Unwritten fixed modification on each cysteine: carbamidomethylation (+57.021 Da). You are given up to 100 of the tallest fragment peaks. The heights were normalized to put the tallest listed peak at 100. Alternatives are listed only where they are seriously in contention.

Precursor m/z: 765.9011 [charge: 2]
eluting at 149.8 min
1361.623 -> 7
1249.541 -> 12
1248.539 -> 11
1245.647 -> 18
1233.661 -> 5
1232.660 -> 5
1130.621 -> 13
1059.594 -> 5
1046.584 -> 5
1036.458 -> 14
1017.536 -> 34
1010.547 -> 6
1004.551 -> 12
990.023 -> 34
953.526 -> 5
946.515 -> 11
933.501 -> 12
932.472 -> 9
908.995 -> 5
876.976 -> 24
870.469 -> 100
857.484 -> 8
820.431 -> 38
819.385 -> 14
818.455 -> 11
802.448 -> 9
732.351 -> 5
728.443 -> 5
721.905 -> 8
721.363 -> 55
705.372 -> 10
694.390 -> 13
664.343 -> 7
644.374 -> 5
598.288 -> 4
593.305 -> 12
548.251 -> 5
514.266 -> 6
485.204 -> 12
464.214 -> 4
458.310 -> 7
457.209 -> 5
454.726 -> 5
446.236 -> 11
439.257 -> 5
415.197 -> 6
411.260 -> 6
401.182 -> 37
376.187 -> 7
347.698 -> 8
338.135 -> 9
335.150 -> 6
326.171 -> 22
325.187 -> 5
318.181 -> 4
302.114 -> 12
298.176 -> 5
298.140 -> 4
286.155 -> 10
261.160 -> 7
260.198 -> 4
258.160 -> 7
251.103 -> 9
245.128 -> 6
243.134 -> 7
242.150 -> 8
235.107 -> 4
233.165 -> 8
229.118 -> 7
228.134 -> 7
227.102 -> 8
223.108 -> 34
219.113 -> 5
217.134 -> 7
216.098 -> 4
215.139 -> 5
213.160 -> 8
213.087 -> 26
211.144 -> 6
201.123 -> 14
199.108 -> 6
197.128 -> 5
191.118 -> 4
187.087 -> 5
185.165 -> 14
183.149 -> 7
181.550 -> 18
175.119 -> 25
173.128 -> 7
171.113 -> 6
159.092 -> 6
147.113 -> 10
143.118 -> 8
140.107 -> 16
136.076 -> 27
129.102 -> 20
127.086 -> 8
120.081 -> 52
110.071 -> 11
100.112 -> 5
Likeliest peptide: VWDLFPEADK[Propionyl]VR
P(correct): 90%
Molecular formula: C72H107N17O20
Calculated monoisotopic mass: 1529.7878 Da
Mass error: -0.1 ppm
Share of listed intensity explained: 28%
Bonds covered: 7 of 11
Fragment matches: {"immonium F": 120.081, "immonium W": 159.092, "y1": 175.119, "a2": 258.160, "b2": 286.155, "int. PEA": 298.140, "int. DLF": 376.187, "b3": 401.182, "int. WDL": 415.197, "y3": 458.310, "b4": 514.266, "y5": 644.374, "y7": 870.469, "y8": 1017.536, "y9": 1130.621, "y10": 1245.647}

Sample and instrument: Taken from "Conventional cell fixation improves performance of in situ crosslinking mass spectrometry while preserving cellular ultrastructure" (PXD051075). Species in the dataset: Escherichia coli and Homo sapiens. Recorded for this sample: strain: A549; material: cells; treatment: no fixation; dose: 1 mM labeling reagent; time: 30 min labeling; medium: Ham's F-12K with 10% FBS. Proteins were proteolysed with trypsin. The fragmentation method was HCD, and the measurements were made on Orbitrap Eclipse.